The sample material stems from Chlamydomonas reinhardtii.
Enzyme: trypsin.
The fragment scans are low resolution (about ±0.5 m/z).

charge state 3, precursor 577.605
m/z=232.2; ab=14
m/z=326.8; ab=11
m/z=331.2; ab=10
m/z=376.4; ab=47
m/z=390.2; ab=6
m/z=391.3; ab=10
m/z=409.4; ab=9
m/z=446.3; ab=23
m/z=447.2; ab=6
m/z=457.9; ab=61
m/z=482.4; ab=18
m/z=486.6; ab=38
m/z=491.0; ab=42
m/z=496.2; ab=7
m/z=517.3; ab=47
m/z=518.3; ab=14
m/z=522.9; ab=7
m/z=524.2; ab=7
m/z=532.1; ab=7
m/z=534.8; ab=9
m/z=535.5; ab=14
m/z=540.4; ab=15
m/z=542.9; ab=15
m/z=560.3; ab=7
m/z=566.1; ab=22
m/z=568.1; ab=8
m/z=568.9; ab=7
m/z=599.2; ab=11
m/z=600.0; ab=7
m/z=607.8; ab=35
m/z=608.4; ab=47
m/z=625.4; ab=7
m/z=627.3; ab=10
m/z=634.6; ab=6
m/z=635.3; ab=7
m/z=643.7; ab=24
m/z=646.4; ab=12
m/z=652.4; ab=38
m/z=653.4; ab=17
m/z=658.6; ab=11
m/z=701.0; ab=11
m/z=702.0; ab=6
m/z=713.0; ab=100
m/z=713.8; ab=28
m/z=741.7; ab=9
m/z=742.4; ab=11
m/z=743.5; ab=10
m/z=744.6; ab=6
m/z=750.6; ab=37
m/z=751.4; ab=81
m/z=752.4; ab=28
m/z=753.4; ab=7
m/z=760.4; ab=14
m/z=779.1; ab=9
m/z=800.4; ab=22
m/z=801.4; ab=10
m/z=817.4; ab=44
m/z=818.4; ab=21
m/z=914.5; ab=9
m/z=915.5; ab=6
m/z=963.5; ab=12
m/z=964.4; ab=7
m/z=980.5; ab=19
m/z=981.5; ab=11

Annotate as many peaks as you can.
232.2,y2 +GR
331.2,y3 +V
446.3,y4 +D
517.3,y5 +A
646.4,y6 +E
760.4,y7 +N
817.4,y8 +G
409.4,y8^2
980.5,y9 +Y
491.0,y9^2
540.4,y10^2 +V
524.2,b5
652.4,b6 +Q
326.8,b6^2
751.4,b7 +V
376.4,b7^2
914.5,b8 +Y
457.9,b8^2
486.6,b9^2 +G
607.8,b11^2 +NE
643.7,b12^2 +A
701.0,b13^2 +D
750.6,b14^2 +V
779.1,b15^2 +G
742.4,y7-H2O
800.4,y8-NH3
963.5,y9-NH3
635.3,b6-NH3
447.2,y4 M+1
518.3,y5 M+1
653.4,b6 M+1
752.4,b7 M+1
801.4,y8-NH3 M+1
818.4,y8 M+1
915.5,b8 M+1
964.4,y9-NH3 M+1
981.5,y9 M+1

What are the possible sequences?
HVDTAQVYGNEADVGR 99%

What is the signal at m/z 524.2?
m/z 524.2 is due to b5, that is, the first 5 residues (HVDTA), charge 1+.

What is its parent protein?
NADP-dependent oxidoreductase domain-containing protein (CHLRE_16g692800v5, A8JBH9), residues 43 to 58.

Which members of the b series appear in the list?
b5, b6, b7, b8, b9, b11, b12, b13, b14 and b15.